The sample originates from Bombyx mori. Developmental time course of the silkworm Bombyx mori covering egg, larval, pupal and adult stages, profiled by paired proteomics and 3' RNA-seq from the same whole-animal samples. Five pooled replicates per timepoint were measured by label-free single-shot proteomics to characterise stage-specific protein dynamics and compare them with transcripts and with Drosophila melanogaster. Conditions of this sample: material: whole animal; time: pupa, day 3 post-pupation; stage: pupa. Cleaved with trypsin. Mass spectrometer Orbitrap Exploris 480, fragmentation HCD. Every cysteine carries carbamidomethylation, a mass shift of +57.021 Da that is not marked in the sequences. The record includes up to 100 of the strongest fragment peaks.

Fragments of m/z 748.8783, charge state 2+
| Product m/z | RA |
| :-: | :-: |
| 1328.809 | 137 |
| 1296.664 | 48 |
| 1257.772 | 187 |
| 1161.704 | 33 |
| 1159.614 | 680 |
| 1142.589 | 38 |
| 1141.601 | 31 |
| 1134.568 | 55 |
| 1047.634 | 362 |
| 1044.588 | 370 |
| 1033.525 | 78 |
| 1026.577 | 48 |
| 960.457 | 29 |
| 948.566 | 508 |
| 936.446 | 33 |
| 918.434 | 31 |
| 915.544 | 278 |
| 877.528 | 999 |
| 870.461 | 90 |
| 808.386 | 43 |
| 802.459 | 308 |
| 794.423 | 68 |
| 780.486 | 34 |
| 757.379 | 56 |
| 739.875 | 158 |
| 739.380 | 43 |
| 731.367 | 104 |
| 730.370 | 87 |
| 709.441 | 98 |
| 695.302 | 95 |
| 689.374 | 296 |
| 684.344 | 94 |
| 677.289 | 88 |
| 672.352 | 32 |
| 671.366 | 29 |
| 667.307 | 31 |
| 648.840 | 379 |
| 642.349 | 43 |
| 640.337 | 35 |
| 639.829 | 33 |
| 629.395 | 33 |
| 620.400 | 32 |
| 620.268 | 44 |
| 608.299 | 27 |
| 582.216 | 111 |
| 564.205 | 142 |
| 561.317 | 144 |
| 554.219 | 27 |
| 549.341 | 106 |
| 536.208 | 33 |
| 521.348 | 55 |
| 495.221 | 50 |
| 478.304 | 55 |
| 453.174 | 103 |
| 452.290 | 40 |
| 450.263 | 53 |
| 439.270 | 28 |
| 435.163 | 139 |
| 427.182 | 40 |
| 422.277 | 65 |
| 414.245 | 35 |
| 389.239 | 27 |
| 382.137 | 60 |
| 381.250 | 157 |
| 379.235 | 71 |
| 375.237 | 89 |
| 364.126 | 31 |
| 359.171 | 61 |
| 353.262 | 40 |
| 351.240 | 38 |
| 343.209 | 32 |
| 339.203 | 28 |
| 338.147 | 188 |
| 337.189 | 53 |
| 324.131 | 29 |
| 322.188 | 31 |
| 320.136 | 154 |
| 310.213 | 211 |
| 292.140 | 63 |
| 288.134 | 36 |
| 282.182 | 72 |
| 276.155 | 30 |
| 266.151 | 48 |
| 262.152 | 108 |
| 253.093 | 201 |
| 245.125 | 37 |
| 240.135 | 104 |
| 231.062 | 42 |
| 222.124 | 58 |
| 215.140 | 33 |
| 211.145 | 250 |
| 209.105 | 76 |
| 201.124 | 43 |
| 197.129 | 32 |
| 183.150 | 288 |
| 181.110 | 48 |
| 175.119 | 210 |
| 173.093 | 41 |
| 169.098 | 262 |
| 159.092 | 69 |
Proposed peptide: EAHDELIQWLSR, confident, 99%
PTMs: none; Chemical formula: C66H101N19O21; Calculated monoisotopic mass: 1495.7419 Da; Precursor error: +0.1 ppm; Intensity explained: 47%; Bonds covered: 10 of 11; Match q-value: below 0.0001; Observed mass: 1495.742 Da; Order not shown by the fragments: E1-A2
Fragment ions:
  175.119 y1
  262.152 y2
  375.237 y3
  561.317 y4
  689.374 y5
  802.459 y6
  915.544 y7
  1044.588 y8
  1159.614 y9
  1296.664 y10
  648.840 y10^2
  338.147 b3
  453.174 b4
  582.216 b5
  695.302 b6
  808.386 b7
  936.446 b8
  245.125 y2-NH3
  671.366 y5-H2O
  672.352 y5-NH3
  1026.577 y8-H2O
  1141.601 y9-H2O
  1142.589 y9-NH3
  639.829 y10-H2O^2
  320.136 b3-H2O
  435.163 b4-H2O
  564.205 b5-H2O
  677.289 b6-H2O
  918.434 b8-H2O
  173.093 a2
  554.219 a5
  667.307 a6
  739.875 p-H2O^2
  181.110 AH-CO internal
  201.124 LS internal
  209.105 AH internal
  253.093 HD internal
  324.131 AHD internal
  364.126 HDE-H2O internal
  382.137 HDE internal
  495.221 HDEL internal
  159.092 W immonium